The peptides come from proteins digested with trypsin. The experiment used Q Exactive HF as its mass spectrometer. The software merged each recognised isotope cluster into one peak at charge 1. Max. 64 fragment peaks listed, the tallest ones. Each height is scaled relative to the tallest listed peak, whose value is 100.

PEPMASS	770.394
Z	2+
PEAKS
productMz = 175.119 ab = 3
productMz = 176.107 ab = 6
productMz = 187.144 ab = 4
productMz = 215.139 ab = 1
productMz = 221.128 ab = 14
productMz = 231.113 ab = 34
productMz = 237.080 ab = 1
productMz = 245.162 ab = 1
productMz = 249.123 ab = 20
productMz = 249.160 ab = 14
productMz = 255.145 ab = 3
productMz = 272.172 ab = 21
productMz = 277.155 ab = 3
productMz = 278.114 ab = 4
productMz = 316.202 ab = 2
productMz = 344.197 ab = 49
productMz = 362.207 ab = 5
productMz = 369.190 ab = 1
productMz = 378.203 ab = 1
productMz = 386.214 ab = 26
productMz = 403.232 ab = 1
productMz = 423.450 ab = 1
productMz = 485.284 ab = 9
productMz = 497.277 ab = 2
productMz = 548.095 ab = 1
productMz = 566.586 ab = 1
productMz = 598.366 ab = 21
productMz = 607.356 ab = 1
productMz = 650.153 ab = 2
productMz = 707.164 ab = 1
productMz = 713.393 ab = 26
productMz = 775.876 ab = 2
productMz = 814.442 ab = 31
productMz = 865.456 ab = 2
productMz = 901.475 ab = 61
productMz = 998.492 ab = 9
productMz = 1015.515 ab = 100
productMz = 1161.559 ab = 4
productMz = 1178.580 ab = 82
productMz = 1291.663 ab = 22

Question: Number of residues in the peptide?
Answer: Peptide length = 13 residues.

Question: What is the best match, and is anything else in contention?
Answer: FTLYNSTDLVNPR (0.99)

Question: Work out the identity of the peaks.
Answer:
175.12: y(1)
187.14: int(TL-CO)
215.14: int(TL)
221.13: a(2)
231.11: b(2)-H2O
249.12: b(2)
249.16: int(LY-CO)
255.15: y(2)-NH3
272.17: y(2)
277.16: int(LY)
278.11: int(YN)
344.20: b(3)-H2O
362.21: b(3)
369.19: y(3)-NH3
378.20: int(TLY)
386.21: y(3)
485.28: y(4)
598.37: y(5)
713.39: y(6)
814.44: y(7)
901.48: y(8)
998.49: y(9)-NH3
1015.52: y(9)
1161.56: y(10)-NH3
1178.58: y(10)
1291.66: y(11)

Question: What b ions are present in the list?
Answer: b2 and b3.

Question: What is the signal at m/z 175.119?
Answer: The peak at m/z 175.119 is assigned to y(1), which represents the last residue (R), charge 1+.